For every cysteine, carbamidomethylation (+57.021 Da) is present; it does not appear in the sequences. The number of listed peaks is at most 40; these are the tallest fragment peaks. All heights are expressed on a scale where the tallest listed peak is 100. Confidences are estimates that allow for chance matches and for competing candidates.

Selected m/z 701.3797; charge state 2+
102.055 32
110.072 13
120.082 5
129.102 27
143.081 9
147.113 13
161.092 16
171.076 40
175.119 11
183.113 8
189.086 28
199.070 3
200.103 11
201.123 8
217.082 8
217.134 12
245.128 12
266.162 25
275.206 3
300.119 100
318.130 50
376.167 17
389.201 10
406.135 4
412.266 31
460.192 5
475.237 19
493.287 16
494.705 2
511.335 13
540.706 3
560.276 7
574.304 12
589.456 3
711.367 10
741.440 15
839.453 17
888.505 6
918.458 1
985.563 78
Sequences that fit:
- TSEVPFMVVHKK (near certain, 99%)
PTMs: none
Calculated mass: 1400.7486 Da
Matched intensity: 86%
Observed mass: 1400.745 Da
Explained peaks: 102.055 (Imm-E), 110.072 (Imm-H), 120.082 (Imm-F), 129.102 (y1-H2O), 147.113 (y1), 161.092 (a2), 171.076 (b2-H2O), 189.086 (b2), 199.070 (int(SE-H2O)), 217.082 (int(SE)), 217.134 (int(PF-CO)), 245.128 (int(PF)), 266.162 (int(HK)), 275.206 (y2), 300.119 (b3-H2O), 318.130 (b3), 376.167 (int(PFM)), 412.266 (y3), 475.237 (int(VPFM)), 493.287 (y8²⁺), 511.335 (y4), 574.304 (int(PFMVV)), 711.367 (int(PFMVVH)), 741.440 (y6), 888.505 (y7), 985.563 (y8)

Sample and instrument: Biological source: Arabidopsis thaliana. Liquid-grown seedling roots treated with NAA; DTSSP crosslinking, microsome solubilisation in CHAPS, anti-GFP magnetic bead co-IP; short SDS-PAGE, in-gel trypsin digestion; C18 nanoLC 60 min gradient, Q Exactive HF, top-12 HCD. Sample conditions: strain: Col-0; material: roots; treatment: naphthyl acetic acid; dose: 5 µM; time: 3 days after treatment (17 days growth); medium: 0.3x Murashige and Skoog, 1% sucrose, liquid; extract: anti-GFP co-immunoprecipitation of crosslinked microsomes. Cleavage enzyme: trypsin.